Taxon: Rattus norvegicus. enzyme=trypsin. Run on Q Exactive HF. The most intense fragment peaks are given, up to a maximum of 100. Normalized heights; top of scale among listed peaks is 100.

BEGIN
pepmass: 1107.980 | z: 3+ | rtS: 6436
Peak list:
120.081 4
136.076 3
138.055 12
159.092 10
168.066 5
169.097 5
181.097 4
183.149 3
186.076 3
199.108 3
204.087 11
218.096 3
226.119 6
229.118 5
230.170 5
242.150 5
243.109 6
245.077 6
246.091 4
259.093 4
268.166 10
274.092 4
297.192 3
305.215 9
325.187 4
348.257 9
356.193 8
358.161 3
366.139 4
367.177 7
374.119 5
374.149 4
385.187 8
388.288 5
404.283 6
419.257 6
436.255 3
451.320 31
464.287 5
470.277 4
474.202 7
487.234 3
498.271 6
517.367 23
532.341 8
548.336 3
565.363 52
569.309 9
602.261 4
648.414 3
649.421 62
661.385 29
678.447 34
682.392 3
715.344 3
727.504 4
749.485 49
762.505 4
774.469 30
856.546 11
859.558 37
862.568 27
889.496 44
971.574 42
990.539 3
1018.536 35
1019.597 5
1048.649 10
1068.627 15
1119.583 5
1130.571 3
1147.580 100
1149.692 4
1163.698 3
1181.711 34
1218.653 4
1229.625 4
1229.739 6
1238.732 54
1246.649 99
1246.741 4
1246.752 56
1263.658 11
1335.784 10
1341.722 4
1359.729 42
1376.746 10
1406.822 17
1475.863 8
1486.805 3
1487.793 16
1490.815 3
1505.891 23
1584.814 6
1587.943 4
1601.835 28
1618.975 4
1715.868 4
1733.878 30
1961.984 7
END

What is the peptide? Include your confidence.
#1 [TMTpro]-VIPLEDPLGPAVITLLLDEC[Carbamidomethyl]PLPTK[TMTpro] (0.99)

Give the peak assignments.
649.421: y3; 1238.732: b9; 971.574: b6; 859.558: y5; 1181.711: b8; 451.320: y1; 517.367: b2; 1505.891: b12; 1406.822: b11; 1068.627: b7; 856.546: b5; 1263.658: y8; 1335.784: b10; 268.166: internal-PLG; 1376.746: y9; 305.215: tag ion; 404.283: b1; 226.119: internal-GPA; 1019.597: y6; 1618.975: b13; 325.187: internal-GPAV; 727.504: b4; 762.505: y4; 358.161: internal-LED; 1163.698: b8-H2O; 436.255: internal-PLGPA